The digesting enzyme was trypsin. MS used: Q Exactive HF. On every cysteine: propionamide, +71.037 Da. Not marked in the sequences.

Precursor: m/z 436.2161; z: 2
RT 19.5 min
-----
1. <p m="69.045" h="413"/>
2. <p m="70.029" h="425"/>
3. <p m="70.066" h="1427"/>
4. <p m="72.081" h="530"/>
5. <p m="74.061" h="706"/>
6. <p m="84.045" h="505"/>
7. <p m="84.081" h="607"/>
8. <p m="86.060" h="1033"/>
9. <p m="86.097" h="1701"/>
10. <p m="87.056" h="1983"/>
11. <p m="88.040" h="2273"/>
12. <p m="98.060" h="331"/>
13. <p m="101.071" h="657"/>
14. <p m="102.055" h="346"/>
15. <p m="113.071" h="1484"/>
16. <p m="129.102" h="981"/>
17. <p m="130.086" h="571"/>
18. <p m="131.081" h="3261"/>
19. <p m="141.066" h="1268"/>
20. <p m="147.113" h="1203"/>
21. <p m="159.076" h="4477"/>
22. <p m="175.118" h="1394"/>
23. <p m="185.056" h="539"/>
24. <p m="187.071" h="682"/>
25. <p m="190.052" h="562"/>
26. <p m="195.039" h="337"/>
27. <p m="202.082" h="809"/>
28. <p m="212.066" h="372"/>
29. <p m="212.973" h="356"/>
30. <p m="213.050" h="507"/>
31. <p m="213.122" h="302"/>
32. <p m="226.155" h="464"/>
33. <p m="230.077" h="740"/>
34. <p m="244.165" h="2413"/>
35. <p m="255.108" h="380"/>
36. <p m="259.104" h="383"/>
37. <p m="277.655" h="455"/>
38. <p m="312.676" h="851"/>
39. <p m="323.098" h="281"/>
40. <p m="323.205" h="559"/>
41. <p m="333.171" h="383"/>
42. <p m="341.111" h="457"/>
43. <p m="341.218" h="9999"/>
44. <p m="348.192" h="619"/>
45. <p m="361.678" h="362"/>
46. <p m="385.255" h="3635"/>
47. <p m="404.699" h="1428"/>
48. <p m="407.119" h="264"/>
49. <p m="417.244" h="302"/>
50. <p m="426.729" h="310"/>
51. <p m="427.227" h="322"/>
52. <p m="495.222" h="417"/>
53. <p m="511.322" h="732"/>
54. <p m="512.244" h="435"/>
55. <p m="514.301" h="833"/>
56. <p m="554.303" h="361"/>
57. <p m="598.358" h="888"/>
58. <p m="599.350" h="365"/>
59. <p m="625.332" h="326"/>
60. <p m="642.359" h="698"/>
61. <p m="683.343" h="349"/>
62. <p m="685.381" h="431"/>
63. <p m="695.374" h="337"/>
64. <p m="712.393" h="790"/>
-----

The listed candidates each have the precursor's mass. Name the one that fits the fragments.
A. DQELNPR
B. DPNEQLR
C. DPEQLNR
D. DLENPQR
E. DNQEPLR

Result: E, DNQEPLR. Matched b and y ions per candidate: 1 for A, 1 for B, 1 for C, 1 for D and 5 for E.

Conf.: 95%
Peak labels:
* 175.118 = y1+
* 385.255 = y3+
* 514.301 = y4+
* 642.359 = y5+
* 230.077 = b2+
* 625.332 = y5-NH3+
* 312.676 = y5-H2O++
* 212.066 = b2-H2O+
* 213.050 = b2-NH3+
* 341.111 = b3-NH3+
* 88.040 = a1+
* 202.082 = a2+
* 70.066 = imm P
* 84.045 = imm E-H2O
* 86.097 = imm L/I
* 87.056 = imm N
* 101.071 = imm Q
* 102.055 = imm E
Looks chimeric with: GTNSGLPPK (2+, m/z 435.74): y1+ 147.113, b2+ 159.076, y2+ 244.165, y3+ 341.218, y5+ 511.322, y6+ 598.358, y7+ 712.393